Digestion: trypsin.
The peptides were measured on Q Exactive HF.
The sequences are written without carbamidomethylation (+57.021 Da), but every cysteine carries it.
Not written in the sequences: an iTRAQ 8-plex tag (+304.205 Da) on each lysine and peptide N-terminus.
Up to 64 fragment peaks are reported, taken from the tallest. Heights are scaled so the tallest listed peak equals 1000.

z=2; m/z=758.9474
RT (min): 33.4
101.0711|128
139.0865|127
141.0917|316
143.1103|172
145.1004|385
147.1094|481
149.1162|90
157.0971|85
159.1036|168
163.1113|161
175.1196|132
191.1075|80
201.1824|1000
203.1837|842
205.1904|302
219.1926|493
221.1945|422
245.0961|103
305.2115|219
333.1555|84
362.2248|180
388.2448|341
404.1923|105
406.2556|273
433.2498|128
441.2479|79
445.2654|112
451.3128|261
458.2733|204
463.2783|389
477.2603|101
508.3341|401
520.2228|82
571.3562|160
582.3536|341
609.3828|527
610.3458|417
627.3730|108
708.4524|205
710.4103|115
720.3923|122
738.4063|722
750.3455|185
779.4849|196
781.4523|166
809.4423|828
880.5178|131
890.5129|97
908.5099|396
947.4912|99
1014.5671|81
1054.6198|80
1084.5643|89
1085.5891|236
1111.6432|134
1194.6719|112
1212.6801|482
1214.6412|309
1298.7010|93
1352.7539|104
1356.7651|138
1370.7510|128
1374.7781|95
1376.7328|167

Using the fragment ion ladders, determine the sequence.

Since the precursor at m/z 758.9474 has charge 2+, its neutral mass is 1515.880 Da.

Here is the y series, read from the C-terminus and starting from water plus a proton (19.018):
y1 451.3128: +432.2950 = K(+304.21)
y2 508.3341: +57.0213 = G
y3 609.3828: +101.0487 = T
y4 708.4524: +99.0696 = V
y5 779.4849: +71.0325 = A
y7 1054.6198: +275.1349 = a gap that may be F + Q (this step gives no order)
y8 1111.6432: +57.0234 = G
Interval from the last y ion to the full peptide (MH+): 405.24 = T with the terminal +304.21

b ladder as read from the N-terminus, with a proton (1.007) as the base:
b1 406.2556: +405.2483 = T with the terminal +304.21
b2 463.2783: +57.0227 = G
b3 610.3458: +147.0675 = F
b4 738.4063: +128.0605 = Q
b5 809.4423: +71.0360 = A
b6 908.5099: +99.0676 = V
Going from the last b ion to the whole peptide (MH+ minus water): 590.37 = a gap that this step does not resolve

TGFQAVTGK is the matched peptide, and its calculated mass is 1515.887 Da.

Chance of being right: 99%
Peak assignments:
101.0711 Imm-Q
305.2115 tag ion
333.1555 internal GFQ
404.1923 internal GFQA
406.2556 b1
445.2654 b2-H2O
451.3128 y1
463.2783 b2
508.3341 y2
582.3536 a3
609.3828 y3
610.3458 b3
708.4524 y4
710.4103 a4
720.3923 b4-H2O
738.4063 b4
779.4849 y5
809.4423 b5
880.5178 a6
890.5129 b6-H2O
908.5099 b6
1054.6198 y7
1111.6432 y8